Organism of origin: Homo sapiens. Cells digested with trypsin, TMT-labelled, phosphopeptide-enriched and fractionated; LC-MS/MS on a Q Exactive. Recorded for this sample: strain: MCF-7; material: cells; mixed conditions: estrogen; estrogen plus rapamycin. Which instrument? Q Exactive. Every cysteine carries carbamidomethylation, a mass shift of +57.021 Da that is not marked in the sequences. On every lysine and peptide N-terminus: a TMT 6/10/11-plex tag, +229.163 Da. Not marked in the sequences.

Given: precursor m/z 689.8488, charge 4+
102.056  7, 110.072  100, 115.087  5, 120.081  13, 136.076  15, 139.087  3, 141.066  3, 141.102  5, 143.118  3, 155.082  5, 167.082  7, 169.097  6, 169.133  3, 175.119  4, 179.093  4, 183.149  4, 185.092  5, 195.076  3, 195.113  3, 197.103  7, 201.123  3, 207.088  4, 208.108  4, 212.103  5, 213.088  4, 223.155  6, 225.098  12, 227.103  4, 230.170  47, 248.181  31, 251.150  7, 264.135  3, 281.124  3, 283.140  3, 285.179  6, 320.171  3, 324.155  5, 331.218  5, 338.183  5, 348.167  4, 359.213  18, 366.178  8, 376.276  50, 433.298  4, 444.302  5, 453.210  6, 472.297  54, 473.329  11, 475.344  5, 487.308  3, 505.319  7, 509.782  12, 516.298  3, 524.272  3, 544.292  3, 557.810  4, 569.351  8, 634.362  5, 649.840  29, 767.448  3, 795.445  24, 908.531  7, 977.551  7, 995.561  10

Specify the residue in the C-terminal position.
Lysine (K).

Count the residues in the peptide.
19 amino acid residues.

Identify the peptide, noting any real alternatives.
ELPPELSHLDPNS(+79.97)PMREEK
Est. probability: 99%

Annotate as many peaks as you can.
E immonium 102.06, H immonium 110.07, internal DP-CO 185.09, internal PP 195.11, internal SH-CO 197.10, internal LS 201.12, internal SH-H2O 207.09, internal PN 212.10, internal DP 213.09, internal HL-CO 223.16, internal SH 225.10, internal PE 227.10, whole tag 230.17, internal HL 251.15, internal LSH-H2O 320.17, internal PPE 324.16, a1 331.22, internal LSH 338.18, b1 359.21, internal HLD 366.18, y1 376.28, a2 444.30, internal SHLD 453.21, b2 472.30, y2-H2O 487.31, y2 505.32, y6^2+ 509.78, internal PPELS 524.27, y7-H3PO4^2+ 544.29, b8-H2O^2+ 557.81, b3 569.35, y3 634.36, y9-H3PO4^2+ 649.84, a5 767.45, b5 795.45, b6 908.53, b7-H2O 977.55, b7 995.56

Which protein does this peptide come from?
Chromatin remodeling regulator CECR2 (CECR2, Q9BXF3), residues 410 to 428.